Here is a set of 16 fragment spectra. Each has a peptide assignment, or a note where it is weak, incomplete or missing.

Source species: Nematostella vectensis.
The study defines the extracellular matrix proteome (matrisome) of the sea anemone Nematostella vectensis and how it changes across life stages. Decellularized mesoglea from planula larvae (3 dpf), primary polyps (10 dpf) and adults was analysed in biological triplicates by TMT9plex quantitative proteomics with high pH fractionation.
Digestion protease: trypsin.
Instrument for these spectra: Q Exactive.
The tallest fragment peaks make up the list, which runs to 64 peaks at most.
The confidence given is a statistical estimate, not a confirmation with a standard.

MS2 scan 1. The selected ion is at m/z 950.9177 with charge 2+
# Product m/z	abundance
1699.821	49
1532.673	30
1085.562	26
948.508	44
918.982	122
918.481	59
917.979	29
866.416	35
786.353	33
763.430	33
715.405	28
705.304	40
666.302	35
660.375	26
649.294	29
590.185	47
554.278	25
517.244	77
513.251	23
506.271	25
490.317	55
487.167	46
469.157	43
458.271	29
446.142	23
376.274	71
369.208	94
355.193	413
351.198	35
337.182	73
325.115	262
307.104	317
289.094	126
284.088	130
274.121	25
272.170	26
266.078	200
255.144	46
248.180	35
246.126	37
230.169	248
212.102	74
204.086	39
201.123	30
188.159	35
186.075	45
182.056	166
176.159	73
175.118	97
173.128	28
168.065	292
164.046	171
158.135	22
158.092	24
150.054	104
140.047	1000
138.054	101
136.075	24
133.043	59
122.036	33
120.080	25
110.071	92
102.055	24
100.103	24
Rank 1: no peptide assigned

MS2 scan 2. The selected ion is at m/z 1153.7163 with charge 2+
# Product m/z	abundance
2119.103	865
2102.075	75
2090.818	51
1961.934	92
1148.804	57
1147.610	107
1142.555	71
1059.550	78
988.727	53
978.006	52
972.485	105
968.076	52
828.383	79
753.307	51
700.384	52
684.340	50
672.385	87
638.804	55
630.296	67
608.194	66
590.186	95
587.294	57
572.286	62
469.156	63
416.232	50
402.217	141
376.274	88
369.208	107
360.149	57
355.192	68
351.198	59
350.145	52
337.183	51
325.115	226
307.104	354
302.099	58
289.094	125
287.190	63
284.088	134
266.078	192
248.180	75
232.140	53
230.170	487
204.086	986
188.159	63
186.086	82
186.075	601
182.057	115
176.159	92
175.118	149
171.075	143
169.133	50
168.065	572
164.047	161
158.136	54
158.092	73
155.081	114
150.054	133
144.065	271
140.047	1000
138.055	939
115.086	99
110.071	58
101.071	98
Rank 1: unidentified

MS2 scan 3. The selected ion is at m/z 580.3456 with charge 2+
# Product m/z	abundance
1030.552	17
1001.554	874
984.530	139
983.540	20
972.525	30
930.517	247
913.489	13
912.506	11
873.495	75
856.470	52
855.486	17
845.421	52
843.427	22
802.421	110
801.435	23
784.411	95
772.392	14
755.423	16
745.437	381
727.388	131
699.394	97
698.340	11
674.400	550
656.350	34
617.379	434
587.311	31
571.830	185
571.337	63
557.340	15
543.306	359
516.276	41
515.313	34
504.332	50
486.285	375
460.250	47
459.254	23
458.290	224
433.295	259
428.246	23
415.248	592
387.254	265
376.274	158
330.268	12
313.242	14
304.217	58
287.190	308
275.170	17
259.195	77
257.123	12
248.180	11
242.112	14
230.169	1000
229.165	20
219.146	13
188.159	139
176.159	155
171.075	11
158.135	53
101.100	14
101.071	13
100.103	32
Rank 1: no reliable match

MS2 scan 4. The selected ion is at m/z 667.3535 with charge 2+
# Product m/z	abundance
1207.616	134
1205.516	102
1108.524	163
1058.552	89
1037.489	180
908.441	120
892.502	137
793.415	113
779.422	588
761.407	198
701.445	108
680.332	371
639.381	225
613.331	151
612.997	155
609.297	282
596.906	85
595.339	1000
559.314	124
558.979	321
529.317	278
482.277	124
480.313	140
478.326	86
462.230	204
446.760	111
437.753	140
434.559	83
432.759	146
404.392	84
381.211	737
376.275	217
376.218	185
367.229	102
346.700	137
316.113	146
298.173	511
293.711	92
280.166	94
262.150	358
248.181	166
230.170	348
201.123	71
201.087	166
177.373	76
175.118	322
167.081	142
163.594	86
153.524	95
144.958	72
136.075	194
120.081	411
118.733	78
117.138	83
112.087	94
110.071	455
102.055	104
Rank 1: no reliable match

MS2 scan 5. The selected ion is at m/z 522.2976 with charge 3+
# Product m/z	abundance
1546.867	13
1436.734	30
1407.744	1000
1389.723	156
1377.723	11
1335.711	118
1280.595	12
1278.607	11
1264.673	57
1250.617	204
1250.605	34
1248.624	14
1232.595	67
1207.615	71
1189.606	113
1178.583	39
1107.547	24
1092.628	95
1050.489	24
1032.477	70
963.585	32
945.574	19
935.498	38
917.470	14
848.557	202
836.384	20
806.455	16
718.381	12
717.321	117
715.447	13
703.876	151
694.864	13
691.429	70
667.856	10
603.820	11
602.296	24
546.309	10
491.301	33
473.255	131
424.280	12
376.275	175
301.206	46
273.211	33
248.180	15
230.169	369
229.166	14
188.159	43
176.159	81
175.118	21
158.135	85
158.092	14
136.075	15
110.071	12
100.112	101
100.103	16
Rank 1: [TMT6plex]-AGDEDK[TMT6plex]DK[TMT6plex]
Posterior probability: 0.95
Elemental formula: C58[13C]12H116N13[15N]3O23; Calculated mass: 1563.8713 Da; Mass error: -0.2 ppm; Share of listed intensity explained: 35%; Protein: Reticulon-like protein (NEMVEDRAFT_v1g245712, A7SJN6); Protein positions: 199-206
Peak annotations: {"intact tag": 230.169, "y3+": 848.557, "y1+": 376.275, "b3+": 473.255, "b5+": 717.321, "b7+": 1189.606, "y5+": 1092.628, "y7+": 1264.673, "b1+": 301.206, "y2+": 491.301, "a1+": 273.211, "y4+": 963.585, "b4+": 602.296, "y4-H2O+": 945.574}

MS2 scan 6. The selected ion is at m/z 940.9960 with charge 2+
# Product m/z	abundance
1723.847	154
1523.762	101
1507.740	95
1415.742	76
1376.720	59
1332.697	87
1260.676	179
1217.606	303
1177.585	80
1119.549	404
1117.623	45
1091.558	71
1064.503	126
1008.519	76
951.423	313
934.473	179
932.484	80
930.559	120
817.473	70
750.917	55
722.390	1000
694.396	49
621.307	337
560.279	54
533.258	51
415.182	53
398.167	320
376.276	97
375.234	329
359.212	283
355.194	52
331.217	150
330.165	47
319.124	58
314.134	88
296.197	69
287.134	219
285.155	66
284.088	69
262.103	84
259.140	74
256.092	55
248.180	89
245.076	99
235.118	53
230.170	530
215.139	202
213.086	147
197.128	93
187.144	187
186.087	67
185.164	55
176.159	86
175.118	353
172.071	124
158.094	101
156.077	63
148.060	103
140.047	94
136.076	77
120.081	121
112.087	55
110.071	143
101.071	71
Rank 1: [TMT6plex]-EFDGSADILLTDVTR
Posterior probability: 0.90
Elemental formula: C79[13C]4H134N19[15N]O29; Calculated mass: 1879.9730 Da; Mass error: +2.4 ppm; Share of listed intensity explained: 36%
Peak annotations: {"intact tag": 230.170, "y1+": 175.118, "b3+": 621.307, "y3+": 375.234, "b7+": 951.423, "b1+": 359.212, "y12+": 1260.676, "a1+": 331.217, "b8+": 1064.503, "imm. F": 120.081, "y8+": 930.559, "y1-NH3+": 158.094, "p-NH3++": 932.484, "b9+": 1177.585, "y2-NH3+": 259.140, "y7+": 817.473, "imm. R-NH3": 112.087, "int. LTD": 330.165}

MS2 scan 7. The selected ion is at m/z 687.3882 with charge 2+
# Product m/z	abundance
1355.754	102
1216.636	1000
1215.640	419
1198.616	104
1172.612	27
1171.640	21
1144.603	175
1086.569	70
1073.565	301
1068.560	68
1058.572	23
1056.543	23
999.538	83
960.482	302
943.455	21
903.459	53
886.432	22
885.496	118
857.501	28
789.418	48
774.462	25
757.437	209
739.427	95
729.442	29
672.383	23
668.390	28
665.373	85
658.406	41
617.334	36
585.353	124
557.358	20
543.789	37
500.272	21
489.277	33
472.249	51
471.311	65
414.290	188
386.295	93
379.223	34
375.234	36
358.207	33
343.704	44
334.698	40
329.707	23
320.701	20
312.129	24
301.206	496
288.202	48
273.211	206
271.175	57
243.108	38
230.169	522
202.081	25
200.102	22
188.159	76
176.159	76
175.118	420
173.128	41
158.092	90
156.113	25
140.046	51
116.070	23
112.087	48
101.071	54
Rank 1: [TMT6plex]-AIGNTAQNSLR
Posterior probability: 0.99
Elemental formula: C54[13C]4H101N18[15N]O19; Calculated mass: 1372.7626 Da; Mass error: -0.5 ppm; Share of listed intensity explained: 62%
Peak annotations: {"intact tag": 230.169, "b1+": 301.206, "y1+": 175.118, "y9+": 960.482, "y10+": 1073.565, "b6+": 757.437, "a1+": 273.211, "b2+": 414.290, "b4+": 585.353, "b7+": 885.496, "b6-H2O+": 739.427, "a2+": 386.295, "y1-NH3+": 158.092, "b8+": 999.538, "b9+": 1086.569, "b9-H2O+": 1068.560, "b3+": 471.311, "y2-NH3+": 271.175, "imm. Q": 101.071, "y8+": 903.459, "y4-NH3+": 472.249, "y7+": 789.418, "imm. R-NH3": 112.087, "y2+": 288.202, "int. QN": 243.108, "y3+": 375.234, "y5+": 617.334, "y4+": 489.277, "y3-NH3+": 358.207, "a6+": 729.442, "b5-H2O+": 668.390, "a7+": 857.501, "int. NS": 202.081, "a9+": 1058.572, "y10-NH3+": 1056.543, "int. AQ": 200.102, "y8-NH3+": 886.432, "y9-NH3+": 943.455, "a4+": 557.358}

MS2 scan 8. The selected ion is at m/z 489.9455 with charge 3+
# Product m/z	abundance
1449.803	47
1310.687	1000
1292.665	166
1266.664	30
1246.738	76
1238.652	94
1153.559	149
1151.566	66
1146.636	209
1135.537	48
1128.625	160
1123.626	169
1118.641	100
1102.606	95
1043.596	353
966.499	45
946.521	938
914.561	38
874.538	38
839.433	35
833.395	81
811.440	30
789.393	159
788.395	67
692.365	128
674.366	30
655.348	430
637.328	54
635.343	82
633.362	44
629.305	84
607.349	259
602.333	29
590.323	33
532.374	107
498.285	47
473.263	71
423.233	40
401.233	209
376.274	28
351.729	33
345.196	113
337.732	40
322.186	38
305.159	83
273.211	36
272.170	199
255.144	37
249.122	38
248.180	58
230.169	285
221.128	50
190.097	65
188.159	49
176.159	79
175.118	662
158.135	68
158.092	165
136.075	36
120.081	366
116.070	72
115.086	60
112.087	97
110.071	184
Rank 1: [TMT6plex]-DK[TMT6plex]EDVTFR
Posterior probability: 0.98
Elemental formula: C59[13C]8H108N14[15N]2O20; Calculated mass: 1466.8135 Da; Mass error: +0.8 ppm; Share of listed intensity explained: 40%; Protein: Cilia- and flagella-associated protein 70 (NEMVEDRAFT_v1g158977, A7RI59); Protein positions: 252-259
Peak annotations: {"b4+": 946.521, "y1+": 175.118, "imm. F": 120.081, "intact tag": 230.169, "b6+": 1146.636, "y7+": 1123.626, "y1-NH3+": 158.092, "b6-H2O+": 1128.625, "b1+": 345.196, "a6+": 1118.641, "imm. R-NH3": 112.087, "y2-NH3+": 305.159, "y5+": 637.328, "y3+": 423.233, "y2+": 322.186, "b2++": 351.729, "int. K[TMT6plex]ED": 602.333}

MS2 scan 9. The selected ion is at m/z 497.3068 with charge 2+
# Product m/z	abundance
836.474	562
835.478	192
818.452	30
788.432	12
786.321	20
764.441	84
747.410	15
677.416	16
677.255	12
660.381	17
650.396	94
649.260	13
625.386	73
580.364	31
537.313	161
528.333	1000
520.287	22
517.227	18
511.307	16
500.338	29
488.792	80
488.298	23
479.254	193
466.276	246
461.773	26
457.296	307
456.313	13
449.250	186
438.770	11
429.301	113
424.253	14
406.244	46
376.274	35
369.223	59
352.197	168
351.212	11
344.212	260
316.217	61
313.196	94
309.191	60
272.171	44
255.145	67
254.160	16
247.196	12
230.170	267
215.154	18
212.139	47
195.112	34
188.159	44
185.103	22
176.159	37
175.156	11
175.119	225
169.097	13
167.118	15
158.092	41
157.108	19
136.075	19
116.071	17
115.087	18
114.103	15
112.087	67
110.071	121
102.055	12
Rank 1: [TMT6plex]-NIAPPPR
Posterior probability: 0.95
Elemental formula: C42[13C]4H77N12[15N]O11; Calculated mass: 992.5970 Da; Mass error: +2.1 ppm; Share of listed intensity explained: 66%; Protein: Major vault protein (NEMVEDRAFT_v1g190506, A7SJL4); Protein positions: 447-453
Peak annotations: {"b3+": 528.333, "b2+": 457.296, "intact tag": 230.170, "b1+": 344.212, "y4+": 466.276, "y1+": 175.119, "y4-NH3+": 449.250, "y3-NH3+": 352.197, "y5+": 537.313, "a2+": 429.301, "y6+": 650.396, "p-NH3++": 488.792, "b4+": 625.386, "imm. R-NH3": 112.087, "y2-NH3+": 255.145, "a1+": 316.217, "y3+": 369.223, "y2+": 272.171, "y1-NH3+": 158.092, "int. PP": 195.112, "a3+": 500.338, "p-H2O++": 488.298, "y5-NH3+": 520.287, "y1-H2O+": 157.108, "b3-NH3+": 511.307, "y2-H2O+": 254.160, "int. PP-CO": 167.118, "int. AP": 169.097, "y3-H2O+": 351.212}

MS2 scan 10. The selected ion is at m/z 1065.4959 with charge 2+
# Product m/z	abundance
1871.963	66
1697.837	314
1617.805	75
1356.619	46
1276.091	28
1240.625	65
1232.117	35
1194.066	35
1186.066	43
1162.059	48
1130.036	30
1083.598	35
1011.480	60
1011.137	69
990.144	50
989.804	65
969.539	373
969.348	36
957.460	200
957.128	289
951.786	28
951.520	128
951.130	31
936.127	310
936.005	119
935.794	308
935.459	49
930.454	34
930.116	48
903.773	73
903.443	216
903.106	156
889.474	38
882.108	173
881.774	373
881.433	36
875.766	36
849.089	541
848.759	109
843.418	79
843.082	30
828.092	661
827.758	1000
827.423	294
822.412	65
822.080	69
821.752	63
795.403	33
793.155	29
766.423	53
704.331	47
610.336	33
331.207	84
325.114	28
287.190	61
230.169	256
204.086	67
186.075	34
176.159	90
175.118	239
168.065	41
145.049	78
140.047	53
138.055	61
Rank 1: not identified

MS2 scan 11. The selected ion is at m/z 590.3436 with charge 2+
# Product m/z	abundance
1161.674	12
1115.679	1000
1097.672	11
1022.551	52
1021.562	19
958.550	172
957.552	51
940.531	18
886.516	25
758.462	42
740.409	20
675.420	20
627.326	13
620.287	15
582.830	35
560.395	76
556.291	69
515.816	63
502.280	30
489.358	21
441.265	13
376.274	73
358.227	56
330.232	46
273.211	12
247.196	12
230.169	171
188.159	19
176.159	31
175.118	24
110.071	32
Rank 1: [TMT6plex]-AGM[Oxidation]DALK[TMT6plex]
Posterior probability: 0.90
Elemental formula: C45[13C]8H92N10[15N]2O15S; Calculated mass: 1178.6735 Da; Mass error: -0.7 ppm; Share of listed intensity explained: 29%; Protein: G-protein coupled receptors family 3 profile domain-containing protein (NEMVEDRAFT_v1g21060, A7S0J8); Protein positions: 185-191
Peak annotations: {"intact tag": 230.169, "y3+": 560.395, "y1+": 376.274, "b4-CH4SO+": 556.291, "b2+": 358.227, "a2+": 330.232, "y5-CH4SO+": 758.462, "y2+": 489.358, "b6-CH4SO+": 740.409, "y4+": 675.420, "b4+": 620.287, "b5-CH4SO+": 627.326, "b3-CH4SO+": 441.265, "a1+": 273.211}

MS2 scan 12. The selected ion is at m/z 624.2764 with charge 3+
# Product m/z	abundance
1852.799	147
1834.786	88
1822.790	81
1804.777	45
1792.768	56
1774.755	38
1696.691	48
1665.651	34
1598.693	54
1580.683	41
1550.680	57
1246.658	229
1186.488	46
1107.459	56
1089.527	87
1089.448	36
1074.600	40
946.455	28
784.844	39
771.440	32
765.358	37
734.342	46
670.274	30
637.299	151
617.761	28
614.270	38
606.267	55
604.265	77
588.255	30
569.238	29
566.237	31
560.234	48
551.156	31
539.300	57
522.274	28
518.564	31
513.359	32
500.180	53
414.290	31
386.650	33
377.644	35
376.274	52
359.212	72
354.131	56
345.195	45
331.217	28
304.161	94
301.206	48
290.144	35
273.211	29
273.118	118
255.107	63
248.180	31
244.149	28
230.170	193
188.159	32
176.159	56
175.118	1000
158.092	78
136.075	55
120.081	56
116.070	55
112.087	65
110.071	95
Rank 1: none found

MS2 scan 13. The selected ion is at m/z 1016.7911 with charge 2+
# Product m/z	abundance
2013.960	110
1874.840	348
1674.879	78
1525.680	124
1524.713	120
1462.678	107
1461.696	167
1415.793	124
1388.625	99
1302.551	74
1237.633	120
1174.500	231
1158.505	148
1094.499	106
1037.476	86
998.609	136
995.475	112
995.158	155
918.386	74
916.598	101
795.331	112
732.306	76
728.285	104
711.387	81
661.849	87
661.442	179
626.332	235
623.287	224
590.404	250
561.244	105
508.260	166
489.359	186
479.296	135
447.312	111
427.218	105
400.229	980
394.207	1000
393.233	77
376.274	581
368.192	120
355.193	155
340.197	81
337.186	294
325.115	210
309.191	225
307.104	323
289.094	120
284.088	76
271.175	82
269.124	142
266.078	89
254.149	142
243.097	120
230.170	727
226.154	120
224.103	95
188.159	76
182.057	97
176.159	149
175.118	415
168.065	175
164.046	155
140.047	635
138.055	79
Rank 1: unassigned

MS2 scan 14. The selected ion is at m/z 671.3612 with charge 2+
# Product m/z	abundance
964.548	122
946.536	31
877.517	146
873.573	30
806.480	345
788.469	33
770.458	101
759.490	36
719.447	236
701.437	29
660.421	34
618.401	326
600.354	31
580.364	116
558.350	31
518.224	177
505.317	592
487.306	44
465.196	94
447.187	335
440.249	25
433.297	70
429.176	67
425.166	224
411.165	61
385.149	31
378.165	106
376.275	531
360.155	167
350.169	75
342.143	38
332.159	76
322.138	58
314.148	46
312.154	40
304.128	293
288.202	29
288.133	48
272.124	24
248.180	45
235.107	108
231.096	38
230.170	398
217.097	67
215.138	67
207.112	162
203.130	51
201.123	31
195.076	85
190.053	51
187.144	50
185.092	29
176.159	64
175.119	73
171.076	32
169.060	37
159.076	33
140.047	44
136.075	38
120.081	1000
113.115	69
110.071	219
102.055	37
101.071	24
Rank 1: [Acetyl]-TSFSASTLEK[TMT6plex]
Posterior probability: 0.99
Elemental formula: C56[13C]4H97N12[15N]O21; Calculated mass: 1340.7027 Da; Mass error: +3.9 ppm; Share of listed intensity explained: 74%; Protein: CID domain-containing protein (NEMVEDRAFT_v1g106870, A7S712); Protein positions: 2-11
Peak annotations: {"imm. F": 120.081, "y2+": 505.317, "y1+": 376.275, "intact tag": 230.170, "y5+": 806.480, "b4-H2O+": 447.187, "y3+": 618.401, "int. SFS-H2O": 304.128, "y4+": 719.447, "b5-H2O+": 518.224, "b3-H2O+": 360.155, "int. SF-CO": 207.112, "y6+": 877.517, "y7+": 964.548, "int. SF": 235.107, "b3+": 378.165, "b4+": 465.196, "a3+": 350.169, "int. TL": 215.138, "int. SF-H2O": 217.097, "int. SFS": 322.138, "int. TL-CO": 187.144, "y2-H2O+": 487.306, "b2+": 231.096, "imm. E": 102.055, "int. SA": 159.076, "y5-H2O+": 788.469, "y7-H2O+": 946.536, "y4-H2O+": 701.437}

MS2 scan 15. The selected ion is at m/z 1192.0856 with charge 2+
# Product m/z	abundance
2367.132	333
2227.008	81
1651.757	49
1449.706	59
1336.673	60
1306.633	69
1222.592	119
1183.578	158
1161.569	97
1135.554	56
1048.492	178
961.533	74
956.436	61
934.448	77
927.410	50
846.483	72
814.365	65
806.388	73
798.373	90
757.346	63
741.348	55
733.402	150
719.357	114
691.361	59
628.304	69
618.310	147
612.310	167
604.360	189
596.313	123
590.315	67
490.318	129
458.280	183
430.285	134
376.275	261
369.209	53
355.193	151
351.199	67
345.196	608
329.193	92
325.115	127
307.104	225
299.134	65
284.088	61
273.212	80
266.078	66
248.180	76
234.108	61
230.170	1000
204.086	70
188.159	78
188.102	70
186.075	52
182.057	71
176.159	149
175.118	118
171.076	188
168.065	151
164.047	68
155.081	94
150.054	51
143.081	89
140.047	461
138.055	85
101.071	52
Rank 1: [TMT6plex]-DIC[Carbamidomethyl]TSQNLSC[Carbamidomethyl]ELENNK[TMT6plex]
Posterior probability: 0.99
Elemental formula: C91[13C]8H165N25[15N]2O36S2; Calculated mass: 2382.1561 Da; Mass error: +0.2 ppm; Share of listed intensity explained: 48%; Protein: Signal recognition particle 19 kDa protein (NEMVEDRAFT_v1g178876, A7RJY5); Protein positions: 51-66
Peak annotations: {"intact tag": 230.170, "b1+": 345.196, "y1+": 376.275, "y3+": 604.360, "b2+": 458.280, "b7+": 1048.492, "p-NH3++": 1183.578, "y4+": 733.402, "b3+": 618.310, "a2+": 430.285, "y2+": 490.318, "y8+": 1222.592, "b4+": 719.357, "b8+": 1161.569, "b6+": 934.448, "b5+": 806.388, "y5+": 846.483, "a3+": 590.315, "y10+": 1449.706, "a4+": 691.361, "y7+": 1135.554, "imm. Q": 101.071}

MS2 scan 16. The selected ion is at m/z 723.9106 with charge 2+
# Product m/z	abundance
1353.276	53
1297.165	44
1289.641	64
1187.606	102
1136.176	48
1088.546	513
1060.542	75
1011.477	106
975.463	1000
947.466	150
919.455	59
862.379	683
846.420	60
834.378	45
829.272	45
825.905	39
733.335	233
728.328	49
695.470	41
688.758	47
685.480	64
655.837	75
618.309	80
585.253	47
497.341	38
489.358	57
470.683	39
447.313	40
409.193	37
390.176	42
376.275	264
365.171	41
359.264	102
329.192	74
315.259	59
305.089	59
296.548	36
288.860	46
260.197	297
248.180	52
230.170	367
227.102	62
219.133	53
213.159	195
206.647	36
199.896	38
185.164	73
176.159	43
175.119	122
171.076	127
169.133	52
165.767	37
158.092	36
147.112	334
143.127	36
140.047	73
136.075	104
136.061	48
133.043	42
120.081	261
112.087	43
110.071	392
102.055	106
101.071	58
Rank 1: not identified